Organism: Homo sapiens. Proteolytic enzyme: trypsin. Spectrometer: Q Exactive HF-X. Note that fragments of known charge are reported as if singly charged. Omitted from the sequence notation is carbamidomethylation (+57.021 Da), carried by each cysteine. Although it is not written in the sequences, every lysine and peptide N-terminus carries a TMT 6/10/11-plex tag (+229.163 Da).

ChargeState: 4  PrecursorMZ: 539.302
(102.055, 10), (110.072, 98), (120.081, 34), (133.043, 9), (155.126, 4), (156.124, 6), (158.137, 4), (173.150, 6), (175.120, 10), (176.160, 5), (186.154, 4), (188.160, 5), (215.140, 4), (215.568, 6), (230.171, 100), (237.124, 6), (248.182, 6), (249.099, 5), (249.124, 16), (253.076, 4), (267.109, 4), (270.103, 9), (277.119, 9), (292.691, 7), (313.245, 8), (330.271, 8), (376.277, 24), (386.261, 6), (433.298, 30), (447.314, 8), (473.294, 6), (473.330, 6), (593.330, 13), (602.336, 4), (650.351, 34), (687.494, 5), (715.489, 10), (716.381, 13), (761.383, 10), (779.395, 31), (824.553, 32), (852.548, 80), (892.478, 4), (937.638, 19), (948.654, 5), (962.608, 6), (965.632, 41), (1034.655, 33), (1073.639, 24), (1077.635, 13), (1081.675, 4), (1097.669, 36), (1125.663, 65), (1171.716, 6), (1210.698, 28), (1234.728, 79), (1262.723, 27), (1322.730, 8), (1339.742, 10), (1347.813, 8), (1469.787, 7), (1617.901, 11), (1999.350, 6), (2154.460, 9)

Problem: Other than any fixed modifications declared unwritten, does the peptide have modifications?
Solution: No reportable modification.

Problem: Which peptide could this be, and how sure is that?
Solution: KQHICHIEGCGK - almost certain, 99%

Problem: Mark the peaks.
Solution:
102.055,imm. E
110.072,imm. H
133.043,imm. C(cam)
230.171,intact tag
376.277,y1+
433.298,y2+
593.330,y3+
650.351,y4+
687.494,a2+
715.489,b2+
761.383,y5-H2O+
779.395,y5+
824.553,a3+
852.548,b3+
892.478,y6+
937.638,a4+
965.632,b4+
1097.669,a5+
1125.663,b5+
1234.728,a6+
1262.723,b6+

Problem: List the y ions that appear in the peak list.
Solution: y1, y2, y3, y4, y5 and y6.